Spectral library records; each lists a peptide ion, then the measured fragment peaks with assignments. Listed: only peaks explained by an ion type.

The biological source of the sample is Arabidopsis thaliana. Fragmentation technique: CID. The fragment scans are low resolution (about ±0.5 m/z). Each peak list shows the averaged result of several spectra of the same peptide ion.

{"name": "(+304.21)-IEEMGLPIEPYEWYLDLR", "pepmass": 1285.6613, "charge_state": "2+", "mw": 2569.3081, "mz_values": [418.40, 547.49, 676.50, 807.55, 864.57, 949.58, 977.67, 978.73, 1187.77, 1254.67, 1255.63, 1316.91, 1317.93, 1383.72, 1593.87, 1594.82, 1763.96, 1765.08, 1895.04], "intensity_values": [74, 88, 166, 128, 385, 224, 778, 273, 101, 408, 257, 146, 76, 77, 999, 846, 124, 132, 67], "annotation": ["b1+", "b2+", "b3+", "b4+", "b5+", "a6+", "b6+", "b6+ isotope", "b8+", "y9+", "y9+ isotope", "b9+", "b9+ isotope", "y10+", "y12+", "y12+ isotope", "y14+", "y14+ isotope", "y15+"]}
Reliability: 0.99

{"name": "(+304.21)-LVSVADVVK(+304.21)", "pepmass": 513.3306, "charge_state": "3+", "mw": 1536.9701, "mz_values": [451.31, 550.46, 604.42, 764.51, 774.56, 835.56, 889.58, 890.65, 988.57], "intensity_values": [999, 988, 67, 60, 39, 25, 459, 79, 226], "annotation": ["y1+", "y2+", "b3+", "y4+", "b5+", "y5+", "b6+", "b6+ isotope", "b7+"]}
Reliability: 0.99